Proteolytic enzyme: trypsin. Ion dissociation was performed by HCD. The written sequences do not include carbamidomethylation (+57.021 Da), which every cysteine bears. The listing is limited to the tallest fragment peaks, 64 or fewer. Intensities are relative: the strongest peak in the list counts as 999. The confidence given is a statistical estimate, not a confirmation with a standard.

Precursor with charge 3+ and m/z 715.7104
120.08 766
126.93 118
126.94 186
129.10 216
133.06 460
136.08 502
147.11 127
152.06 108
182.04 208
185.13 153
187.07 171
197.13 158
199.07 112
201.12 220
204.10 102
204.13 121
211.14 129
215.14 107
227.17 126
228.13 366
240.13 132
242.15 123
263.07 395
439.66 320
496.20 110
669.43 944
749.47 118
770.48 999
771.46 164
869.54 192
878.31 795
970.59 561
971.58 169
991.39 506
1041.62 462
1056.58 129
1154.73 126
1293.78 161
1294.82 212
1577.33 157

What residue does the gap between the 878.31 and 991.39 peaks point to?
Taking the difference yields 113.08, in agreement with leucine or isoleucine (L/I), residue mass 113.08.

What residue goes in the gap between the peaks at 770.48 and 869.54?
The interval measures 99.06 and matches valine (V), residue mass 99.07.

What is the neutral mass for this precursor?
The m/z less the proton mass (1.00728), all multiplied by 3, is 2144.109 Da.

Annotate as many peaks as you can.
147.11 -> y1 +K | 204.13 -> y2 +G | 669.43 -> y7 | 770.48 -> y8 +T | 869.54 -> y9 +V | 970.59 -> y10 +T | 1041.62 -> y11 +A | 263.07 -> b2 +DM(ox) | 878.31 -> b8 | 991.39 -> b9 +L | 129.10 -> y1-H2O | 185.13 -> internal-LA | 201.12 -> internal-TV | 227.17 -> internal-LL | 240.13 -> internal-PAA

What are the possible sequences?
DM(ox)SAEAQELLATVTPAALLGK
Probability: 99%

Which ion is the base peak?
m/z 770.48 represents y8, namely the last 8 residues (TPAALLGK), charge 1+.

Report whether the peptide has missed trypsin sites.
Zero.